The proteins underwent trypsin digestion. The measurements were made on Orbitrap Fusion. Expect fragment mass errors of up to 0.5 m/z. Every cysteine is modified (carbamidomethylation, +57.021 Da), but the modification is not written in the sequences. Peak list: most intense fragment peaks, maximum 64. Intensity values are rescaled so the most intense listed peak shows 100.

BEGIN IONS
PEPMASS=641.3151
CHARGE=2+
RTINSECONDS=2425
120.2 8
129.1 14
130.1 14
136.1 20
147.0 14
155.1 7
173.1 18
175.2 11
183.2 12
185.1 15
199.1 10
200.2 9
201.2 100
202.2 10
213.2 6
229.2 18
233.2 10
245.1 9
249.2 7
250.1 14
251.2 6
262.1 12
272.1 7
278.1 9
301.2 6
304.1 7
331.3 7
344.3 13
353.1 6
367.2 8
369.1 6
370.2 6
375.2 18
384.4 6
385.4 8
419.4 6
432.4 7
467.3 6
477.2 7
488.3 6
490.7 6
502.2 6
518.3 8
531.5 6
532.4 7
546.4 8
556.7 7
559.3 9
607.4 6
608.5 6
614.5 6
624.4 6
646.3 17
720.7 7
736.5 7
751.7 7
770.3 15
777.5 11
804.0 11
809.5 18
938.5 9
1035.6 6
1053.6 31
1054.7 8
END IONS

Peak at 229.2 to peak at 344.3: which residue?
The peaks are 115.1 apart, matching aspartate (D) with residue mass 115.0.

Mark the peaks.
mz,ion
147.0,y1
262.1,y2
375.2,y3
488.3,y4
559.3,y5
646.3,y6
809.5,y7
938.5,y8
1053.6,y9
229.2,b2
344.3,b3
129.1,y1-H2O
245.1,y2-NH3
1035.6,y9-H2O
201.2,a2
136.1,Imm-Y
1054.7,y9 isotope

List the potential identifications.
1. DLDEYSALLDK - almost certain, 99%

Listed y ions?
y1, y2, y3, y4, y5, y6, y7, y8 and y9.

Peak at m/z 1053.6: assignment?
The peak at m/z 1053.6 is y9: the last 9 residues (DEYSALLDK), charge 1+.

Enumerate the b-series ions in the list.
b2 and b3.

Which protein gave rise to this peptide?
ATP-dependent RNA helicase DeaD (deaD, P57453), residues 398 to 408.